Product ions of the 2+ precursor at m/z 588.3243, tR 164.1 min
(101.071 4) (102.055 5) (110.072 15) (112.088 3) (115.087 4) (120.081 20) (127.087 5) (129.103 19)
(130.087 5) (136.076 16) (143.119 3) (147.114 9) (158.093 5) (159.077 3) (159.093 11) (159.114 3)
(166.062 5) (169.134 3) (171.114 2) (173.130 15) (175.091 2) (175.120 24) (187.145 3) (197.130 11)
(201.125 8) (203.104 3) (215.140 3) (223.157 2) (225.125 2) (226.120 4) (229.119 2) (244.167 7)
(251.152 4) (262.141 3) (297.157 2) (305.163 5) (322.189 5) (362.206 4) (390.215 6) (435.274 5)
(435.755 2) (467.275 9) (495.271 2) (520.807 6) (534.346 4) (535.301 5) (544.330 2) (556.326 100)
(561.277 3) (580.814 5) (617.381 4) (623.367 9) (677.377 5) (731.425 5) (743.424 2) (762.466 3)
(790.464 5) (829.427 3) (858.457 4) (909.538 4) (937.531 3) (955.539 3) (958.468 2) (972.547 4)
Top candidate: [Gln->pyro-Glu]-QIRNM[Oxidation]VIFR
Conf.: 0.99
PTMs: cyclisation to pyroglutamate on the N-terminus and oxidation on M5; Molecular formula: C52H86N16O13S; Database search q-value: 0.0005; Neutral mass: 1174.634 Da
Peak identities: Imm-Q at 101.071 | Imm-R-NH3 at 112.088 | Imm-F at 120.081 | y1-NH3+ at 158.093 | y1+ at 175.120 | a2+ at 197.130 | b2+ at 225.125 | y2-NH3+ at 305.163 | y2+ at 322.189 | y3+ at 435.274 | a4+ at 467.275 | b4+ at 495.271 | y4+ at 534.346 | precursor-CH4SO++ at 556.326 | y5-CH4SO+ at 617.381 | b6-CH4SO+ at 677.377 | y6-CH4SO+ at 731.425 | b7-CH4SO+ at 790.464 | b8-CH4SO+ at 937.531

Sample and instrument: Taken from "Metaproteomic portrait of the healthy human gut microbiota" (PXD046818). Sample details: organism: human gut metagenome; material: feces; clinical group: healthy. Digestion of the proteins employed trypsin. Spectra were acquired by HCD fragmentation; the instrument was orbitrap.